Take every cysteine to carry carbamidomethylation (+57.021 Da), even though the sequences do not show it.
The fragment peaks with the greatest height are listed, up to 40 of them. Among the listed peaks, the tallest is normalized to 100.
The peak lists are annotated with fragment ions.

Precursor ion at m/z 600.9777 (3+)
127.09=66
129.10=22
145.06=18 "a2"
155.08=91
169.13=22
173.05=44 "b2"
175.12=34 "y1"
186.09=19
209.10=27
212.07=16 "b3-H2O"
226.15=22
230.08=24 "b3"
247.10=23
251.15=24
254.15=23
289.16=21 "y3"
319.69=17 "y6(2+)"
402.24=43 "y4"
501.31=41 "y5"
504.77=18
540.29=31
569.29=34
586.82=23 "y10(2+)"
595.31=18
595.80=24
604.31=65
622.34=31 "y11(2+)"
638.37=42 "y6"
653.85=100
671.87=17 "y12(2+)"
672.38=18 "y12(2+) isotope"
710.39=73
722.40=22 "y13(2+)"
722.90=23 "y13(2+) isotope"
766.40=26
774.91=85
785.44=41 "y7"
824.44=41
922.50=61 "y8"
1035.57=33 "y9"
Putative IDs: {"DGGQTVAHLHFHVLGGR": "99%"}
Explained intensity: 40%
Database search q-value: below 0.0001
Protein: Putative HIT-like protein (NITMOv2_0845, A0A0K2G8L1)
Protein positions: 91-107

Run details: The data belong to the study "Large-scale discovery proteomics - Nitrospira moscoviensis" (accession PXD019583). The sample comes from Nitrospira moscoviensis. Sample details: run type: fraction series; strain: M-1; genome: NZ_CP011801.1; material: cells; medium: NOB mineral salts medium with nitrite; setting: membrane bioreactor, steady state; extract: soluble protein fraction, high pH reversed-phase fractionated; fraction: high pH fraction 6. Enzyme used for proteolysis: trypsin. The instrument used was Q Exactive.